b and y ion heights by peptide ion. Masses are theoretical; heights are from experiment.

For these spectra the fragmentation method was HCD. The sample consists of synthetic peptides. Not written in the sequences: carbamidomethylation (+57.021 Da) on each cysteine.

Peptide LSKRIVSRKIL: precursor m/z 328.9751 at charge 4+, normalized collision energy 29
132.102	24	y(1)+
201.123	2	b(2)+
243.163	1	b(4)++
245.186	2	y(2)+
314.207	2	b(8)+++
328.894	2	y(8)+++
356.905	11	b(9)+++
358.245	1	y(6)++
371.592	6	y(9)+++
394.600	12	b(10)+++
400.603	100	y(10)+++
470.806	3	b(8)++
485.319	4	b(4)+
492.837	10	y(8)++
534.854	29	b(9)++
556.885	9	y(9)++
598.404	2	b(5)+
616.414	13	y(5)+
715.482	4	y(6)+
828.567	1	y(7)+

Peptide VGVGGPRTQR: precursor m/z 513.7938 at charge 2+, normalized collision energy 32
157.097	25	b(2)+
175.119	100	y(1)+
256.166	15	b(3)+
357.704	13	y(6)++
386.215	20	y(7)++
404.225	13	y(3)+
435.749	14	y(8)++
464.260	21	y(9)++
623.362	14	b(7)+
852.469	53	b(9)+
870.490	36	y(8)+

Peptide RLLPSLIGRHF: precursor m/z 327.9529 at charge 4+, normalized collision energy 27
166.086	5	y(1)+
270.192	100	b(2)+
303.145	4	y(2)+
309.512	18	y(8)+++
315.180	8	y(5)++
371.722	5	y(6)++
383.277	35	b(3)+
415.238	12	y(7)++
463.764	14	y(8)++
516.268	34	y(4)+
629.352	35	y(5)+
742.436	15	y(6)+
829.468	23	y(7)+

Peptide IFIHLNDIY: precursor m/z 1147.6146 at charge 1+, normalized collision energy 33
261.160	35	b(2)+
374.244	6	b(3)+
511.303	100	b(4)+
624.387	41	b(5)+
738.430	14	b(6)+
774.378	29	y(6)+
853.457	64	b(7)+
887.462	4	y(7)+
966.541	18	b(8)+

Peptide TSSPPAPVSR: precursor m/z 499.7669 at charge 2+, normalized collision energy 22
175.119	2	y(1)+
189.087	6	b(2)+
276.119	2	b(3)+
313.685	4	y(6)++
362.211	100	y(7)++
373.172	2	b(4)+
405.727	48	y(8)++
458.272	4	y(4)+
541.262	2	b(6)+
626.362	18	y(6)+
723.415	16	y(7)+
810.447	8	y(8)+